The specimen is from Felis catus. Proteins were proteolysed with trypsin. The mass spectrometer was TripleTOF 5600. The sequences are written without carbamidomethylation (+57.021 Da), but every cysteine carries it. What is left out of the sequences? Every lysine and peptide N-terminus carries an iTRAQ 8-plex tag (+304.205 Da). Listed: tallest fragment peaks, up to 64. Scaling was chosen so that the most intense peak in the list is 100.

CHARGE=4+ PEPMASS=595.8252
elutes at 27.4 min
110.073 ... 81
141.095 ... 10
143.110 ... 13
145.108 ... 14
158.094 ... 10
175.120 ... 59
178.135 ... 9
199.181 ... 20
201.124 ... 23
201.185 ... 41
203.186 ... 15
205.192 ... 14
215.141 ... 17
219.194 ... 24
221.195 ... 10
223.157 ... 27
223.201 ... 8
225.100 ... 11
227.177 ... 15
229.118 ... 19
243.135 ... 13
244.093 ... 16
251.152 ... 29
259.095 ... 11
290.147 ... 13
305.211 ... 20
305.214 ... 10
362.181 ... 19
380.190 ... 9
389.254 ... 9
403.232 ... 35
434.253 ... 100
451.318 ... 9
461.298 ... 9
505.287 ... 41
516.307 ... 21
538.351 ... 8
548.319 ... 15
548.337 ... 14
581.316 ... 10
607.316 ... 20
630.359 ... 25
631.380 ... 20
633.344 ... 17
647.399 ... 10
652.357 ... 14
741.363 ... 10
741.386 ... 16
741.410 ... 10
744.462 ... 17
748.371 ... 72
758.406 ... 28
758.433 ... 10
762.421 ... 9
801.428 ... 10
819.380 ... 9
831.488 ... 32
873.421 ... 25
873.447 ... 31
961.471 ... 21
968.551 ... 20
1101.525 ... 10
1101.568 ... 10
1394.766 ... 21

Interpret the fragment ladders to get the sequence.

The neutral mass calculated from the precursor m/z 595.8252 and charge 4+ is 2379.272 Da.

In the y series, reading runs from the C-terminus and begins at water plus a proton (19.018):
y1 175.120: +156.102 = R
y2 290.147: +115.027 = D
y3 403.232: +113.085 = L/I
y4 516.307: +113.075 = L/I
y5 630.359: +114.052 = N
y6 758.406: +128.047 = Q
y7 873.447: +115.041 = D
y9 1101.568: +228.121 = a gap that may be D + L/I, or E + V (this step gives no order)
The whole peptide (MH+) lies 1278.71 above the last y ion, matching a gap that this step does not resolve

Starting from a proton (1.007), the b series reads from the N-terminus:
b1 434.253: +433.246 = E with the terminal +304.21
b2 505.287: +71.034 = A
b3 633.344: +128.057 = Q
b4 748.371: +115.027 = D
b ion 1394.766: +646.395 = a gap that this step does not resolve

Given the precursor mass, the b ion at 748.371 and the y ion at 1101.568 break bonds that are 531.35 apart: a gap that this step does not resolve
Given the precursor mass, the b ion at 1394.766 and the y ion at 1101.568 break bonds that are 115.05 apart: D
Given the precursor mass, the b ion at 1394.766 and the y ion at 873.447 break bonds that are 113.07 apart: L/I

That gives EAQD(531.35 Da)DLDQNLLDR; these steps do not settle the rest. I and L are not distinguished.

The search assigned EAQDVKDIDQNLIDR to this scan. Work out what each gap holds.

531.35 Da is VK(itraq8), whose residues add up to 531.369.
Whole peptide: calculated 2379.286 Da, measured 2379.272.

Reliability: 99%
Matched peaks: 434.253 [b1], 748.371 [b4], 175.120 [y1], 505.287 [b2], 403.232 [y3], 873.447 [y7], 758.406 [y6], 630.359 [y5], 201.124 [int. DI-CO], 516.307 [y4], 1394.766 [b7], 305.211 [cleaved tag], 631.380 [b6-H2O^2+], 229.118 [int. DI], 633.344 [b3], 741.386 [y6-NH3], 244.093 [int. QD], 290.147 [y2], 758.433 [y10-H2O^2+], 158.094 [y1-NH3], 647.399 [int. DVK], 1101.568 [y9], 762.421 [int. DVKD]